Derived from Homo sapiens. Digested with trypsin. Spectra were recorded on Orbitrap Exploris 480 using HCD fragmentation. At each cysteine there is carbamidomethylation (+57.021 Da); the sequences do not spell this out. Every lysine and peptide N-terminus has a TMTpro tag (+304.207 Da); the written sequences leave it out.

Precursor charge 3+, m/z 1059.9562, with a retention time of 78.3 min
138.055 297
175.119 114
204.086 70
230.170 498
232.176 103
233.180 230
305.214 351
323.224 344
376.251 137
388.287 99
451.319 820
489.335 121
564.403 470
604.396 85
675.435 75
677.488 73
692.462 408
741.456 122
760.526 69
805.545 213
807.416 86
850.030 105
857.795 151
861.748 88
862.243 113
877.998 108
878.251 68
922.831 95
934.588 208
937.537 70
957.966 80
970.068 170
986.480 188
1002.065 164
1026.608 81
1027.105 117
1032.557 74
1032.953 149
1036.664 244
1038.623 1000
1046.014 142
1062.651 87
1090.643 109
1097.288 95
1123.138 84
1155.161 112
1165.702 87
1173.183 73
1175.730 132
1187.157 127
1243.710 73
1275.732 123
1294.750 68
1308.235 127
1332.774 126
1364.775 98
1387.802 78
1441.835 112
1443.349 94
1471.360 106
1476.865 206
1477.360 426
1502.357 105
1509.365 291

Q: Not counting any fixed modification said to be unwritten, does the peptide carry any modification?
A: Yes. The peptide carries the following: oxidation on M8.

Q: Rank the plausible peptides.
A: ALKDEEKM(+15.99)ELQEIQLK
How sure: firm, 99%

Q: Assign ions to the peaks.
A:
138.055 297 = n/a
175.119 114 = n/a
204.086 70 = n/a
230.170 498 = n/a
232.176 103 = n/a
233.180 230 = n/a
305.214 351 = tag ion
323.224 344 = n/a
376.251 137 = b1
388.287 99 = n/a
451.319 820 = y1
489.335 121 = b2
564.403 470 = y2
604.396 85 = n/a
675.435 75 = y3-NH3
677.488 73 = n/a
692.462 408 = y3
741.456 122 = n/a
760.526 69 = n/a
805.545 213 = y4
807.416 86 = n/a
850.030 105 = n/a
857.795 151 = n/a
861.748 88 = n/a
862.243 113 = n/a
877.998 108 = n/a
878.251 68 = n/a
922.831 95 = n/a
934.588 208 = y5
937.537 70 = b8^2
957.966 80 = n/a
970.068 170 = n/a
986.480 188 = n/a
1002.065 164 = b9^2
1026.608 81 = n/a
1027.105 117 = n/a
1032.557 74 = n/a
1032.953 149 = n/a
1036.664 244 = b4
1038.623 1000 = precursor-CH4SO^3
1046.014 142 = n/a
1062.651 87 = y6
1090.643 109 = n/a
1097.288 95 = n/a
1123.138 84 = n/a
1155.161 112 = n/a
1165.702 87 = b5
1173.183 73 = n/a
1175.730 132 = y7
1187.157 127 = b12^2
1243.710 73 = b13^2
1275.732 123 = n/a
1294.750 68 = b6
1308.235 127 = n/a
1332.774 126 = n/a
1364.775 98 = n/a
1387.802 78 = y9-CH4SO
1441.835 112 = n/a
1443.349 94 = n/a
1471.360 106 = n/a
1476.865 206 = n/a
1477.360 426 = n/a
1502.357 105 = n/a
1509.365 291 = n/a

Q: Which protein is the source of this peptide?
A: Tropomyosin alpha-3 chain (TPM3, P06753), residues 135 to 150.

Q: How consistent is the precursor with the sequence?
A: The theoretical m/z is 1059.9564, which gives an error of -0.2 ppm.

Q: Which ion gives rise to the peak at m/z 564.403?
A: Assignment for m/z 564.403: y2, i.e. the last 2 residues (LK), charge 1+.

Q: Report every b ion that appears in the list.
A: b1, b2, b4, b5, b6, b8, b9, b12 and b13.